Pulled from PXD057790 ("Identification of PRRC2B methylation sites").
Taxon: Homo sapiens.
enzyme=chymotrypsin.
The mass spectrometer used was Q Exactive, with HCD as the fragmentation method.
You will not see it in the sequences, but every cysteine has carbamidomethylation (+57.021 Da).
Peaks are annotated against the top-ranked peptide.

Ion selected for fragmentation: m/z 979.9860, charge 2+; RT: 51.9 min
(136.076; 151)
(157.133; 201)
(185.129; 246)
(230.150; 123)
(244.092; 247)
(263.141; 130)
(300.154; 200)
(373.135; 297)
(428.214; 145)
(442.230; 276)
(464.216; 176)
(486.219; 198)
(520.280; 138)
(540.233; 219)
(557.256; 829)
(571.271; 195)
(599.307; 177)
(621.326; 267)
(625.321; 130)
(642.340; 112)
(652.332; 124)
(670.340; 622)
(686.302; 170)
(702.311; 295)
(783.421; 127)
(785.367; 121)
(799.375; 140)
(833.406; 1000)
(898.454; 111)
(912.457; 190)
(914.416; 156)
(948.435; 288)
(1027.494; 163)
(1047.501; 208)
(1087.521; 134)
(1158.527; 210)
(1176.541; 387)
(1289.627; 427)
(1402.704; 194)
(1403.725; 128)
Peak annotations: {"833.406": "y7", "557.256": "b5", "670.340": "b6", "1289.627": "y11", "1176.541": "y10", "373.135": "internal DQE", "702.311": "internal PDTKEM", "948.435": "y8", "442.230": "internal PDTK", "621.326": "y5", "244.092": "internal DQ", "185.129": "b2", "540.233": "b5-NH3", "1158.527": "y10-H2O", "1047.501": "y9", "157.133": "a2", "300.154": "b3", "486.219": "internal LDQE", "571.271": "internal PDTKE", "1402.704": "y12", "912.457": "b8", "428.214": "b4", "520.280": "y4", "263.141": "y2", "783.421": "b7", "652.332": "b6-H2O", "230.150": "internal TK"}
Best hit: ALDQEIIEVDPDTKEML - 99%
Error: +1.0 ppm; Share of listed intensity explained: 81%; From protein: Small ribosomal subunit protein eS17 (RPS17, P08708); Residues: 90-106; Species: Homo sapiens; Cleavage: one end was not made by the enzyme